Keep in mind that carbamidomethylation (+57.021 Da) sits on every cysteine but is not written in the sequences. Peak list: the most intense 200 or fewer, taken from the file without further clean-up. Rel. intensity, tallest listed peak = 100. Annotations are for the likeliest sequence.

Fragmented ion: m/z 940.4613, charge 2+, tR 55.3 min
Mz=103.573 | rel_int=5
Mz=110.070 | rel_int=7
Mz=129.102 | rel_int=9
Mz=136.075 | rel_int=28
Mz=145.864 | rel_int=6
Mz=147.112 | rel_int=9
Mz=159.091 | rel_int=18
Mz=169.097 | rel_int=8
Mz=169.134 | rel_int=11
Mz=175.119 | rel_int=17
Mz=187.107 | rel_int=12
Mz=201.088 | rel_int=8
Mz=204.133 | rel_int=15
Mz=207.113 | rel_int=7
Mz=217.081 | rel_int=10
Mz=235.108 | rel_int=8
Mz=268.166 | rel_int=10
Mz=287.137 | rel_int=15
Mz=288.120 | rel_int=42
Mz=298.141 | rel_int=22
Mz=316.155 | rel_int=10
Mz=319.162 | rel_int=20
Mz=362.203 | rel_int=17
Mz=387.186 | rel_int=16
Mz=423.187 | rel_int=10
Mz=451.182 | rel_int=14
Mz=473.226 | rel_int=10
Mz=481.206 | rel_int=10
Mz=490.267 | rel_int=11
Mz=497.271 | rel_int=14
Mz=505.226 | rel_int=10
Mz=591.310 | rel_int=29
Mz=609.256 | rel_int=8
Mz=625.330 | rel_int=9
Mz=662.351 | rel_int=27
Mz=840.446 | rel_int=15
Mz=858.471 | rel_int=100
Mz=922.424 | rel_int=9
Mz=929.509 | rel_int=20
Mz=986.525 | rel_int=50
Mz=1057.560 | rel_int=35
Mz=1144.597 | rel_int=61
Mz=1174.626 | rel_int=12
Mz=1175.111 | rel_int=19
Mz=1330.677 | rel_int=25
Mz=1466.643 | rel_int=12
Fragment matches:
m/z 147.112: y(1)
m/z 362.203: y(3)
m/z 490.267: y(4)
m/z 591.310: y(5)
m/z 662.351: y(6)
m/z 858.471: y(8)
m/z 929.509: y(9)
m/z 986.525: y(10)
m/z 1057.560: y(11)
m/z 1144.597: y(12)
m/z 1330.677: y(13)
m/z 187.107: b(2)
m/z 316.155: b(3)
m/z 387.186: b(4)
m/z 129.102: y(1)-H2O
m/z 840.446: y(8)-H2O
m/z 169.097: b(2)-H2O
m/z 298.141: b(3)-H2O
m/z 201.088: EA internal
m/z 207.113: AY-CO internal
m/z 217.081: SE internal
m/z 235.108: AY internal
m/z 268.166: APV internal
m/z 287.137: SAGA internal
m/z 288.120: SEA internal
m/z 451.182: SEAY internal
m/z 497.271: PVATQ internal
m/z 136.075: imm. Y
m/z 159.091: imm. W
Candidate sequences:
  VSEAYWSAGAPVATQSQK | 0.99
Modified residues: none; Monoisotopic mass: 1878.9112 Da; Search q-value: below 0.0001; Species: Toxoplasma gondii; Order taken from the database: V1-S2, P11-V12, S16-Q17

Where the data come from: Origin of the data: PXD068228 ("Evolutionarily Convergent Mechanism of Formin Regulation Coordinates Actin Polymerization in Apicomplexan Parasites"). organism=Toxoplasma gondii ME49. Conditions of this sample: strain: ME49; extract: in-gel tryptic digest. Digestion protease: trypsin. The measurements were made on Orbitrap Eclipse.